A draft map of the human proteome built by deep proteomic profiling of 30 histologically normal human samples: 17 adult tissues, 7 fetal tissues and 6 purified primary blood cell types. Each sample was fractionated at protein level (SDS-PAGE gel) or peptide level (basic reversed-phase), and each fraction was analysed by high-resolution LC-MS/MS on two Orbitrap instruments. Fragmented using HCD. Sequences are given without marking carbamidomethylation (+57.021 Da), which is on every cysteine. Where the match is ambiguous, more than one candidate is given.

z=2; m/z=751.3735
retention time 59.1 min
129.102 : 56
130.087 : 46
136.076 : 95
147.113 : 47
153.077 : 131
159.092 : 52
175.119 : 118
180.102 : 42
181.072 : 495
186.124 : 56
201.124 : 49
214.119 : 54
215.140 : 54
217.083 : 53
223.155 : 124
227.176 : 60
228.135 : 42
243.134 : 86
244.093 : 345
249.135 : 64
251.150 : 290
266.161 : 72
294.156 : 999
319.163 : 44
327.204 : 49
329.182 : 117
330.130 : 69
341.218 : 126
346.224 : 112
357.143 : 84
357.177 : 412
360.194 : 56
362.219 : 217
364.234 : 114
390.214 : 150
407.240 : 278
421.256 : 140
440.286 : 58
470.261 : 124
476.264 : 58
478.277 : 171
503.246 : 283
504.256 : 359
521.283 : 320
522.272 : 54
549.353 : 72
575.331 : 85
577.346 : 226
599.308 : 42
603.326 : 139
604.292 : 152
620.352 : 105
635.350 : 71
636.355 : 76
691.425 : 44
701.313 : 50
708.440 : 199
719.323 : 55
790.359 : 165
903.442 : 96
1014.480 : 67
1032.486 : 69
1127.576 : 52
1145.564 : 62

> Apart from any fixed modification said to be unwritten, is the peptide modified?
Affirmative: carbamylation on the N-terminus.

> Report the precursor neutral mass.
1500.732 Da, i.e. (m/z − 1.00728) × 2.

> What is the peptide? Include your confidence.
(+43.01)-AEILEIADTPSGDK
Estimated probability: 99%

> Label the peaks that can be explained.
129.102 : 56 y1-H2O
130.087 : 46 y1-NH3
136.076 : 95 unknown
147.113 : 47 y1
153.077 : 131 unknown
159.092 : 52 unknown
175.119 : 118 unknown
180.102 : 42 unknown
181.072 : 495 unknown
186.124 : 56 unknown
201.124 : 49 unknown
214.119 : 54 unknown
215.140 : 54 unknown
217.083 : 53 unknown
223.155 : 124 unknown
227.176 : 60 unknown
228.135 : 42 unknown
243.134 : 86 unknown
244.093 : 345 b2
249.135 : 64 unknown
251.150 : 290 unknown
266.161 : 72 unknown
294.156 : 999 unknown
319.163 : 44 y3
327.204 : 49 unknown
329.182 : 117 a3
330.130 : 69 unknown
341.218 : 126 unknown
346.224 : 112 unknown
357.143 : 84 int(PSGD)
357.177 : 412 b3
360.194 : 56 unknown
362.219 : 217 unknown
364.234 : 114 unknown
390.214 : 150 unknown
407.240 : 278 unknown
421.256 : 140 unknown
440.286 : 58 unknown
470.261 : 124 b4
476.264 : 58 unknown
478.277 : 171 unknown
503.246 : 283 y5
504.256 : 359 unknown
521.283 : 320 unknown
522.272 : 54 unknown
549.353 : 72 unknown
575.331 : 85 unknown
577.346 : 226 unknown
599.308 : 42 b5
603.326 : 139 unknown
604.292 : 152 y6
620.352 : 105 unknown
635.350 : 71 unknown
636.355 : 76 unknown
691.425 : 44 unknown
701.313 : 50 y7-H2O
708.440 : 199 unknown
719.323 : 55 y7
790.359 : 165 y8
903.442 : 96 y9
1014.480 : 67 y10-H2O
1032.486 : 69 y10
1127.576 : 52 unknown
1145.564 : 62 y11

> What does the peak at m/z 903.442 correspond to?
You are looking at y9 at m/z 903.442, which corresponds to the last 9 residues (IADTPSGDK), charge 1+.

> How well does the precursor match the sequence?
The m/z should be 751.3727 in theory, so the error is +1.1 ppm.